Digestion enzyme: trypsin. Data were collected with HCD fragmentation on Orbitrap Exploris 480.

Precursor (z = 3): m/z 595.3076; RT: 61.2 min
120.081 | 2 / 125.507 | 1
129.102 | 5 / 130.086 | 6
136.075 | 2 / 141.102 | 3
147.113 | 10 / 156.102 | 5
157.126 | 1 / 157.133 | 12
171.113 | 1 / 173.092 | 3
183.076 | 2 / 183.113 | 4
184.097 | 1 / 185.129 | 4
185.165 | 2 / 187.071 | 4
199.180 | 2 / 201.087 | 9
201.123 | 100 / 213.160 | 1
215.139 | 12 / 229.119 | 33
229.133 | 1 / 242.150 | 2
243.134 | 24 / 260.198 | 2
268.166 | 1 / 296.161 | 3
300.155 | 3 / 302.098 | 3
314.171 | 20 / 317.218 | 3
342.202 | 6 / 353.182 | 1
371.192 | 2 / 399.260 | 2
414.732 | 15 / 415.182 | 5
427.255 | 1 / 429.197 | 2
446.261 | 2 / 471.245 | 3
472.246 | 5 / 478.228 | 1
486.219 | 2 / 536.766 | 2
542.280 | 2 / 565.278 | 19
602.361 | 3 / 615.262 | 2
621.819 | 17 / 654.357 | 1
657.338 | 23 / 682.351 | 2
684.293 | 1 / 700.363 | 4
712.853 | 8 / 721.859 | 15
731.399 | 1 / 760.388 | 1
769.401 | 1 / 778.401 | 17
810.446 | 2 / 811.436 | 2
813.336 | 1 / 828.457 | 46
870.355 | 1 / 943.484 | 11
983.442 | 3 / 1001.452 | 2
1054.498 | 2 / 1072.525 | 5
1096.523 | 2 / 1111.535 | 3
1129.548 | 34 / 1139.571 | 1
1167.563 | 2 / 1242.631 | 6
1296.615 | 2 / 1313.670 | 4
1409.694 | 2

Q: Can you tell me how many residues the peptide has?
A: Length: 16 residues.

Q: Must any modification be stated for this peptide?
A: No modifications to list.

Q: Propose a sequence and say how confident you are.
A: DILEAIGEDPEREGLK
Certainty: 0.99

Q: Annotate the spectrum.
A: [(129.102, "y(1)-H2O"), (130.086, "y(1)-NH3"), (147.113, "y(1)"), (157.133, "int AI-CO"), (171.113, "int IG"), (173.092, "int EA-CO"), (183.076, "int EA-H2O"), (185.129, "int AI"), (187.071, "int GE"), (201.087, "int EA"), (201.123, "a(2)"), (215.139, "int LE-CO"), (229.119, "b(2)"), (242.150, "int AIG"), (243.134, "int LE"), (260.198, "y(2)"), (296.161, "int LEA-H2O"), (300.155, "int IGE"), (302.098, "int GED"), (314.171, "int LEA"), (317.218, "y(3)"), (342.202, "b(3)"), (371.192, "int EAIG"), (414.732, "y(7)^2"), (415.182, "int IGED"), (427.255, "int ILEA"), (446.261, "y(4)"), (471.245, "b(4)"), (472.246, "y(8)^2"), (536.766, "y(9)^2"), (542.280, "b(5)"), (565.278, "y(10)^2"), (602.361, "y(5)"), (621.819, "y(11)^2"), (657.338, "y(12)^2"), (682.351, "int PEREGL"), (712.853, "y(13)-H2O^2"), (721.859, "y(13)^2"), (731.399, "y(6)"), (769.401, "y(14)-H2O^2"), (778.401, "y(14)^2"), (810.446, "y(7)-H2O"), (811.436, "y(7)-NH3"), (828.457, "y(7)"), (943.484, "y(8)"), (1072.525, "y(9)"), (1111.535, "y(10)-H2O"), (1129.548, "y(10)"), (1242.631, "y(11)"), (1313.670, "y(12)")]

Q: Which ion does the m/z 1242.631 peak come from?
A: The peak at m/z 1242.631 is y(11): the last 11 residues (IGEDPEREGLK), charge 1+.

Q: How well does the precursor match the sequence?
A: Computed m/z 595.3073, giving +0.6 ppm error.